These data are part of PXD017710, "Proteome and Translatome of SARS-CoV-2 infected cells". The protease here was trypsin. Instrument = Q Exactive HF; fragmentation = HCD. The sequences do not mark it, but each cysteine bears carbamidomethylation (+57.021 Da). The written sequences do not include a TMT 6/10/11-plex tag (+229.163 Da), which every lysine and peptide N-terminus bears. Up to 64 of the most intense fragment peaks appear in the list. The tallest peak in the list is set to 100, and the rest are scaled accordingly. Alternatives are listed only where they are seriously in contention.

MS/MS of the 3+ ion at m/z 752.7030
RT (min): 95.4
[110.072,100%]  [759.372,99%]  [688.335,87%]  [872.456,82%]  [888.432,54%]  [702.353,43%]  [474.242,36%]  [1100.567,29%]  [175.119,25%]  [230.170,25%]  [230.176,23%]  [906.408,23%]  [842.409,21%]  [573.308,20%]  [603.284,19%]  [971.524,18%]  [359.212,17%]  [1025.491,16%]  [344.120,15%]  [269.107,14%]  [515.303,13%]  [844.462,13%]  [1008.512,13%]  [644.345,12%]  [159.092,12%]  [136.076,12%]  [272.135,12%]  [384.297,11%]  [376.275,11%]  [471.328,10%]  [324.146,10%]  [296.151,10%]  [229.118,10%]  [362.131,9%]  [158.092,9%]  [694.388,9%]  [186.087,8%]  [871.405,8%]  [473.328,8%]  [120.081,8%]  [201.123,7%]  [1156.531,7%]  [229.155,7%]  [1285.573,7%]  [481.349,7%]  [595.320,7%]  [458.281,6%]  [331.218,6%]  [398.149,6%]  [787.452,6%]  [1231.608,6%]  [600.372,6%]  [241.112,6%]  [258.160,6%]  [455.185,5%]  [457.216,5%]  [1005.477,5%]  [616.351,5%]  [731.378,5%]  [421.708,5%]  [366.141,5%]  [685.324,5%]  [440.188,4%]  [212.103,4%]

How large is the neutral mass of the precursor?
Taking the proton mass 1.00728 off the m/z and then multiplying by 3 gives 2255.087 Da.

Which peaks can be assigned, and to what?
110.072: imm(H)
158.092: y1-NH3
159.092: imm(W)
175.119: y1
186.087: int. GQ
201.123: int. VE-CO
229.118: int. VE
230.170: intact tag
241.112: int. MH-CO
269.107: int. MH
272.135: y2-NH3
296.151: int. HW-CO
324.146: int. HW
331.218: a1
359.212: b1
398.149: int. EMH
455.185: int. MHW
457.216: y4-NH3
458.281: b2
474.242: y4
573.308: b3
603.284: y5
685.324: y6-NH3
688.335: b4
702.353: y6
731.378: a5
759.372: b5
844.462: a6
871.405: y7-NH3
872.456: b6
888.432: y7
971.524: b7
1025.491: y8
1100.567: b8
1156.531: y9
1231.608: b9
1285.573: y10

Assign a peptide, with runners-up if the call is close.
{"EVDDALVEMHWVEGQNR": "99%"}
Probable co-eluting peptide: VADEM(ox)DVMLGQEVGYSIR/3 at m/z 753.04, with b3 515.303, y5 595.320, b4 644.345, y6 694.388, b6 906.408, b7 1005.477, y9 1008.512